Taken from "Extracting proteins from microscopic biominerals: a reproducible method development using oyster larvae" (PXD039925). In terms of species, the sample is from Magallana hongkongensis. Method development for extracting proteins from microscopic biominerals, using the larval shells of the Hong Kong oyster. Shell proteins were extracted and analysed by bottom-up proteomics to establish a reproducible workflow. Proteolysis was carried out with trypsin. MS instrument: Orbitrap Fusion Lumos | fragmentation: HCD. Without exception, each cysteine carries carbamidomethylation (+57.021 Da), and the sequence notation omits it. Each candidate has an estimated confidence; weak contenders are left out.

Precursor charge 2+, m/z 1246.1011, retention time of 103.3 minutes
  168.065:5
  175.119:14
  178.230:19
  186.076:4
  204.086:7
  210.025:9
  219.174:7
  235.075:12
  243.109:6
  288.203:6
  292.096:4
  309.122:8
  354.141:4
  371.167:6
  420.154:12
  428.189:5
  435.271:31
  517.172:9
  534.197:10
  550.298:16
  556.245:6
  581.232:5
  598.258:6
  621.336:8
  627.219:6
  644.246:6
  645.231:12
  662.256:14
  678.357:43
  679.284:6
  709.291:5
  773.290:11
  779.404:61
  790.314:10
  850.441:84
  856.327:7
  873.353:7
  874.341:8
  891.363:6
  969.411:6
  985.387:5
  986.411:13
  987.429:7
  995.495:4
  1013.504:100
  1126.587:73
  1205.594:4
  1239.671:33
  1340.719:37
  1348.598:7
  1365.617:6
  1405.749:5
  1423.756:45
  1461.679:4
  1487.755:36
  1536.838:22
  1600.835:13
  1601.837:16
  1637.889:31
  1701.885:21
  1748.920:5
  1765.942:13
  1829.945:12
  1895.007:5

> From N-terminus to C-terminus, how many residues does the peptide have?
Peptide length = 22 residues.

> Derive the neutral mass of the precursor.
Using (m/z − 1.00728) × 2, the mass is 2490.188 Da.

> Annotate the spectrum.
175.119 -> y_1, 235.075 -> b_2, 243.109 -> int(QN), 288.203 -> y_2, 292.096 -> b_3, 371.167 -> int(QNQ), 420.154 -> b_4, 428.189 -> int(GQNQ), 435.271 -> y_3, 517.172 -> b_5-NH3, 534.197 -> b_5, 550.298 -> y_4, 598.258 -> b_6-CH4SO, 621.336 -> y_5, 644.246 -> b_6-H2O, 645.231 -> b_6-NH3, 662.256 -> b_6, 678.357 -> y_6, 773.290 -> b_7-NH3, 779.404 -> y_7, 790.314 -> b_7, 850.441 -> y_8, 873.353 -> b_8-H2O, 874.341 -> b_8-NH3, 891.363 -> b_8, 995.495 -> y_9-H2O, 1013.504 -> y_9, 1126.587 -> y_10, 1239.671 -> y_11, 1340.719 -> y_12, 1348.598 -> b_12-NH3, 1365.617 -> b_12, 1423.756 -> y_13-CH4SO, 1461.679 -> b_13-NH3, 1487.755 -> y_13, 1536.838 -> y_14-CH4SO, 1600.835 -> y_14, 1601.837 -> y_14 M+1, 1637.889 -> y_15-CH4SO, 1701.885 -> y_15, 1765.942 -> y_16-CH4SO, 1829.945 -> y_16

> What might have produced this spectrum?
1. SM(+15.99)GQNQQTIM(+15.99)TLLYATGADFLR, confident